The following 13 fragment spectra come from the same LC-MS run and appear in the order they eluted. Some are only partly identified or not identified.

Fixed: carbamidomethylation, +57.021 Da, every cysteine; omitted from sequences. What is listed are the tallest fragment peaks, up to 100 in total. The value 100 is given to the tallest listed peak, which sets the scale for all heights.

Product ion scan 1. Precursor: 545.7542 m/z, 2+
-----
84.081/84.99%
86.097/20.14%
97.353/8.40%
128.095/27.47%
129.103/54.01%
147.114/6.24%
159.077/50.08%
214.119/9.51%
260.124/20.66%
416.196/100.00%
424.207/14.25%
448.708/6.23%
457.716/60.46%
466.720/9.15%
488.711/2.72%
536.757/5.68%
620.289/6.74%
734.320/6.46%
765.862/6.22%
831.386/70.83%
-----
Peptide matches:
  TGTPNTAEGDK, 99%
Formula: C43H71N13O20 | Calculated mass: 1089.4938 Da | Organism: Pseudomonas putida
Assigned peaks: 147.114: y_1 | 620.289: y_6 | 831.386: y_8 | 416.196: y_8^2+ | 466.720: y_9^2+ | 159.077: b_2 | 260.124: b_3 | 129.103: y_1-H2O | 457.716: y_9-H2O^2+ | 84.081: imm(K-NH3)

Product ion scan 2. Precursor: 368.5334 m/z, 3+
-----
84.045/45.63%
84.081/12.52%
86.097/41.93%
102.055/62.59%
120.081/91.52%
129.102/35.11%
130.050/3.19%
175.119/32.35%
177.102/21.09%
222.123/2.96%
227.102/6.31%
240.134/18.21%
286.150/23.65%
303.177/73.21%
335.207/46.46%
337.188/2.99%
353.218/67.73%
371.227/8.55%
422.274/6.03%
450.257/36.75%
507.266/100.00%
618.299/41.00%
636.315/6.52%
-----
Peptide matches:
  EKLPEGFQR, 99%
Formula: C49H78N14O15 | Calculated mass: 1102.5771 Da | Organism: Pseudomonas putida
Assigned peaks: 175.119: y_1 | 303.177: y_2 | 507.266: y_4 | 371.227: b_3 | 286.150: y_2-NH3 | 618.299: y_5-H2O | 240.134: b_2-H2O | 353.218: b_3-H2O | 102.055: a_1 | 227.102: int(PE) | 84.045: imm(E-H2O) | 84.081: imm(K-NH3) | 86.097: imm(L/I) | 120.081: imm(F)

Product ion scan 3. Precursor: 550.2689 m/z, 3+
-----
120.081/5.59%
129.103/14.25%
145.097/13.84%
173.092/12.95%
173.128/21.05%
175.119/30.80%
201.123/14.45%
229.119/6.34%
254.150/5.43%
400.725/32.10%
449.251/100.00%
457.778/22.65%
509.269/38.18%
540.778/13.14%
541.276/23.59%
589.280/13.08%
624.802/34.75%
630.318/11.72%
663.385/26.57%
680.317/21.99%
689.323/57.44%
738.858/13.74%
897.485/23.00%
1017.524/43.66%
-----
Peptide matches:
  ATVEACPFHFKGER, 90%
Formula: C73H109N21O21S | Calculated mass: 1647.7828 Da | Organism: Pseudomonas putida
Assigned peaks: 175.119: y_1 | 1017.524: y_8 | 509.269: y_8^2+ | 589.280: y_9^2+ | 624.802: y_10^2+ | 689.323: y_11^2+ | 738.858: y_12^2+ | 173.092: b_2 | 680.317: y_11-H2O^2+ | 254.150: b_3-H2O | 145.097: a_2 | 173.128: int(TV-CO) | 201.123: int(TV) | 229.119: int(VE) | 120.081: imm(F)

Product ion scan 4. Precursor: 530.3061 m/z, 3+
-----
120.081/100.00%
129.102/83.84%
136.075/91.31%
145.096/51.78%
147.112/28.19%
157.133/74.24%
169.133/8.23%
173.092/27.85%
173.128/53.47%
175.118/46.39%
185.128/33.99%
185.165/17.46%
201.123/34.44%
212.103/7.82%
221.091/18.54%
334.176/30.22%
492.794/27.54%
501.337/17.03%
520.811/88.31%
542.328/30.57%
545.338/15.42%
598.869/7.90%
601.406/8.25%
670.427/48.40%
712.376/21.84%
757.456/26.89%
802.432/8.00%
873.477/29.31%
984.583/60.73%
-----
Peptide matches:
  ATGYLVGGISPLGQKK, 90%
Formula: C72H121N19O21 | Calculated mass: 1587.8984 Da | Organism: Pseudomonas putida
Assigned peaks: 147.112: y_1 | 670.427: y_6 | 757.456: y_7 | 984.583: y_10 | 492.794: y_10^2+ | 542.328: y_11^2+ | 598.869: y_12^2+ | 173.092: b_2 | 129.102: y_1-H2O | 212.103: b_3-H2O | 145.096: a_2 | 334.176: int(GYL) | 136.075: imm(Y)

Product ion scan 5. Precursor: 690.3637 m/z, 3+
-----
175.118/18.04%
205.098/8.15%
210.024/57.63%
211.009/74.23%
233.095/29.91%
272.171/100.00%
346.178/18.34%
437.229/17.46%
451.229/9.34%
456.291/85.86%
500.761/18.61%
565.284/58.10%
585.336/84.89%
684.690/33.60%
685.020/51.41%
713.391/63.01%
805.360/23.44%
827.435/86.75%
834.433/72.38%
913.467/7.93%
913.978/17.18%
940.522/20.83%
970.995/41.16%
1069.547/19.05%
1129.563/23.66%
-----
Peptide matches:
  KDSDRWLVELNQEAIPR, 99%
Formula: C90H145N27O29 | Calculated mass: 2068.0702 Da | Organism: Pseudomonas putida
Assigned peaks: 175.118: y_1 | 272.171: y_2 | 456.291: y_4 | 585.336: y_5 | 713.391: y_6 | 827.435: y_7 | 940.522: y_8 | 1069.547: y_9 | 913.467: y_15^2+ | 970.995: y_16^2+ | 451.229: b_7^2+ | 500.761: b_8^2+ | 1129.563: b_9 | 565.284: b_9^2+ | 684.690: prec-NH3^3+ | 685.020: prec-NH3^3+ 13C

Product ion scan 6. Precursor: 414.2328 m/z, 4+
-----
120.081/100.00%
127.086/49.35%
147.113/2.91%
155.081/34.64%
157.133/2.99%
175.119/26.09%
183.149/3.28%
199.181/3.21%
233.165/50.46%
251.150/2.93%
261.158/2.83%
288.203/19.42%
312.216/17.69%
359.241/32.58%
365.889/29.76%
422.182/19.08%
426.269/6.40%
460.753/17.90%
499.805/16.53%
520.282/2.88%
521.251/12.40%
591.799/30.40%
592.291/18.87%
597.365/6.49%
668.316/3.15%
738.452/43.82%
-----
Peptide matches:
  RVDLLHEGFDIALR, 65%
  RVDLLHEGFDLALR, 25%
Assigned peaks for the leading candidate: 175.119: y_1 | 288.203: y_2 | 359.241: y_3 | 597.365: b_5 | 460.753: b_8^2+ | 591.799: b_10^2+ | 120.081: b_2-NH3^2+ | 251.150: int(LH)

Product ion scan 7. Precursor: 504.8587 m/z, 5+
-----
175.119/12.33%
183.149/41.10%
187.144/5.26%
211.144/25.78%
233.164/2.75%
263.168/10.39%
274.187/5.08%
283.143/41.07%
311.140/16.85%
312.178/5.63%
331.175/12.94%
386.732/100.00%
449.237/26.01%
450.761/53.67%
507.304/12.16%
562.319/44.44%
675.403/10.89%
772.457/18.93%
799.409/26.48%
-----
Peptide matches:
  YFAETGEEKFASFLGAPIIHHR, 90%
Formula: C118H170N30O32 | Calculated mass: 2519.2597 Da | Organism: Pseudomonas putida
Assigned peaks: 175.119: y_1 | 312.178: y_2 | 449.237: y_3 | 562.319: y_4 | 675.403: y_5 | 772.457: y_6 | 386.732: y_6^2+ | 450.761: y_8^2+ | 507.304: y_9^2+ | 311.140: b_2 | 283.143: a_2 | 183.149: int(PI-CO) | 211.144: int(PI)

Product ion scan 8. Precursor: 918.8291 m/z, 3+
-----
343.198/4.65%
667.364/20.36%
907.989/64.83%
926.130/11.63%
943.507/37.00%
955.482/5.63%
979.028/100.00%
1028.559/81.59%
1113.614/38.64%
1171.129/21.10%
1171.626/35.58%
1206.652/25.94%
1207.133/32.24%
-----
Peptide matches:
  TIQADGLVAAPGLVDLGVSLREPGYSR, 65%
  TLQADGLVAAPGLVDLGVSLREPGYSR, 25%
Assigned peaks for the leading candidate: 667.364: y_12^2+ | 907.989: y_17^2+ | 943.507: y_18^2+ | 979.028: y_19^2+ | 1028.559: y_20^2+ | 1113.614: y_22^2+ | 1171.129: y_23^2+ | 1206.652: y_24^2+ | 343.198: b_3 | 1171.626: y_23^2+ 13C

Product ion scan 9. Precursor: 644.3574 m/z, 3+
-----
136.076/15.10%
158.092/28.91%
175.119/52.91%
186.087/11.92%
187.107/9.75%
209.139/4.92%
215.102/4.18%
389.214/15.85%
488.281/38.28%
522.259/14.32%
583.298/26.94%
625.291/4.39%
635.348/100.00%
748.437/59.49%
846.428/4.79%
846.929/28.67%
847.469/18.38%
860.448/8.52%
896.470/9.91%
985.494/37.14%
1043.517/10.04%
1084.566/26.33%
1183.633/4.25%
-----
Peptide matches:
  NASAALKDVDVVIFVVDR, 90%
Formula: C86H143N23O27 | Calculated mass: 1930.0524 Da | Organism: Pseudomonas putida
Assigned peaks: 175.119: y_1 | 389.214: y_3 | 488.281: y_4 | 635.348: y_5 | 748.437: y_6 | 186.087: b_2 | 985.494: b_10 | 1084.566: b_11 | 1183.633: b_12 | 158.092: a_2 | 187.107: int(DV-CO) | 215.102: int(DV)

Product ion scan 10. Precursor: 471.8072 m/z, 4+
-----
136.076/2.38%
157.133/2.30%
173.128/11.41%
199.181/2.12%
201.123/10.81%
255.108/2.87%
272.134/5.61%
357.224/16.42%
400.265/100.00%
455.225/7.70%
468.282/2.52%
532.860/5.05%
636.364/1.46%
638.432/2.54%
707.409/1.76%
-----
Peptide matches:
  IPGVTPAAISLLLIHLKK, 90%
Formula: C90H158N22O21 | Calculated mass: 1883.1972 Da | Organism: Pseudomonas putida
Assigned peaks: 638.432: y_5 | 532.860: y_9^2+ | 468.282: b_5 | 636.364: b_7 | 707.409: b_8

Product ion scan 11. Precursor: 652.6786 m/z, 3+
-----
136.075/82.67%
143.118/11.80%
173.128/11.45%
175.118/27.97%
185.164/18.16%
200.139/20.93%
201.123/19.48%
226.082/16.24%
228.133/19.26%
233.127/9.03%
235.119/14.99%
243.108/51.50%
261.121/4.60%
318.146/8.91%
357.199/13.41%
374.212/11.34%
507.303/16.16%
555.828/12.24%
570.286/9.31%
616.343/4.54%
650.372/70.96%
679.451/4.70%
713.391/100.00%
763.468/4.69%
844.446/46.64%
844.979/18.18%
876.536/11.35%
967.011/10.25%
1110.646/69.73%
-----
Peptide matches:
  NIDNILSQTLMPELAQR, 90%
Formula: C83H142N24O28S | Calculated mass: 1955.0146 Da | Organism: Pseudomonas putida
Assigned peaks: 175.118: y_1 | 374.212: y_3 | 616.343: y_5 | 713.391: y_6 | 357.199: y_6^2+ | 228.133: b_2 | 570.286: b_5 | 200.139: a_2

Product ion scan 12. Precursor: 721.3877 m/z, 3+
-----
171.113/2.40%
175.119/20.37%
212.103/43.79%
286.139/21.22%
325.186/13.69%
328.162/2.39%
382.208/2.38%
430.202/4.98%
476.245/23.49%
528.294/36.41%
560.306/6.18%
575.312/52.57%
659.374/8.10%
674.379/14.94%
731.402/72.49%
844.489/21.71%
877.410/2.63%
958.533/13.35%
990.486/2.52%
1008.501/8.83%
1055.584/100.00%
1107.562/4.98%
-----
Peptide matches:
  VADYPFTTLVPNLGVVSVDR, 99%
Formula: C99H156N24O30 | Calculated mass: 2161.1419 Da | Organism: Pseudomonas putida
Assigned peaks: 175.119: y_1 | 476.245: y_4 | 575.312: y_5 | 674.379: y_6 | 731.402: y_7 | 844.489: y_8 | 958.533: y_9 | 1055.584: y_10 | 528.294: y_10^2+ | 171.113: b_2 | 286.139: b_3 | 1008.501: b_9 | 1107.562: b_10 | 877.410: b_8-H2O | 990.486: b_9-H2O | 212.103: int(PN) | 325.186: int(PNL) | 382.208: int(PNLG) | 560.306: int(PFTTL) | 659.374: int(PFTTLV)

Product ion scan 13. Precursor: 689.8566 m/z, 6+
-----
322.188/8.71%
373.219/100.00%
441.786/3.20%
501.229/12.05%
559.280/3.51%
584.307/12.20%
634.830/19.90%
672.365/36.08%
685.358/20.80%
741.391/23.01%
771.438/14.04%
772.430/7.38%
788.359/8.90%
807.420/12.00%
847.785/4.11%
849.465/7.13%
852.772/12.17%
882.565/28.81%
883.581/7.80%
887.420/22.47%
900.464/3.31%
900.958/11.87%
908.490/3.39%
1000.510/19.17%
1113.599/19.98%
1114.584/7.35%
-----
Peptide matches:
  AHLTDSYVLLKDGEAWLFGSHITPLTTASTHVIADPTR, 90%
Formula: C187H289N49O57 | Calculated mass: 4133.1222 Da | Organism: Pseudomonas putida
Assigned peaks: 373.219: y_3 | 559.280: y_5 | 672.365: y_6 | 771.438: y_7 | 908.490: y_8 | 584.307: y_11^2+ | 634.830: y_12^2+ | 685.358: y_13^2+ | 741.391: y_21^3+ | 322.188: b_3 | 788.359: b_7 | 887.420: b_8 | 1000.510: b_9 | 1113.599: b_10 | 807.420: b_15^2+ | 900.464: b_16^2+

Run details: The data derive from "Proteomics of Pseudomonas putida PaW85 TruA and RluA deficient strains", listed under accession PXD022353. The sample analysed here came from Pseudomonas putida KT2440. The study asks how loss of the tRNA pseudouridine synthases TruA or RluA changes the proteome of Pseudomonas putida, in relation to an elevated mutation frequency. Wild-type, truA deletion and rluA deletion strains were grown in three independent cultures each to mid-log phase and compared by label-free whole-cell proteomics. Sample conditions: strain: PaW85 (KT2440 isogenic); material: whole cells; genotype: wild type; medium: M9 glucose + casamino acids; time: mid-log phase. Cleaved with trypsin. The measurements were made on LTQ Orbitrap XL.